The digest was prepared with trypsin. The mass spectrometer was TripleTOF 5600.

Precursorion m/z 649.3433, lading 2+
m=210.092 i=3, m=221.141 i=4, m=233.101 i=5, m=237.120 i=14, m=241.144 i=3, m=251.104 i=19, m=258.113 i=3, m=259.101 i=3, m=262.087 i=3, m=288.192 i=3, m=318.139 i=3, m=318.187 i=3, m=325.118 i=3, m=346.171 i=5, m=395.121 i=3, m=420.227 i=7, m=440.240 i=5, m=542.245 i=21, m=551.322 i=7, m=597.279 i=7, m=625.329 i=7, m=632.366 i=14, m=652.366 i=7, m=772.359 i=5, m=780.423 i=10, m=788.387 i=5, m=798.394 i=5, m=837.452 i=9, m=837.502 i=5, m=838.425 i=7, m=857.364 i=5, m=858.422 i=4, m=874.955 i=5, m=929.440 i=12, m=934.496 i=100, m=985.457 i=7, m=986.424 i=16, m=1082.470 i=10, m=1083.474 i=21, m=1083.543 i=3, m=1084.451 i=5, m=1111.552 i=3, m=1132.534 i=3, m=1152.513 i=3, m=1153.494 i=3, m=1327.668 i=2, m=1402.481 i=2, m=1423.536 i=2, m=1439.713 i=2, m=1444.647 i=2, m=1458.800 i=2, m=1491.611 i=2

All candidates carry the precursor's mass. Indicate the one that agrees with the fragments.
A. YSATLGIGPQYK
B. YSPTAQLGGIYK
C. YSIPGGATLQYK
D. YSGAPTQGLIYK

Result: C, YSIPGGATLQYK.

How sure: confident
Ion assignments:
934.496	y9
251.104	b2
780.423	y7
837.452	y8
551.322	y4
420.227	y3-H2O
652.366	y5
346.171	b3-H2O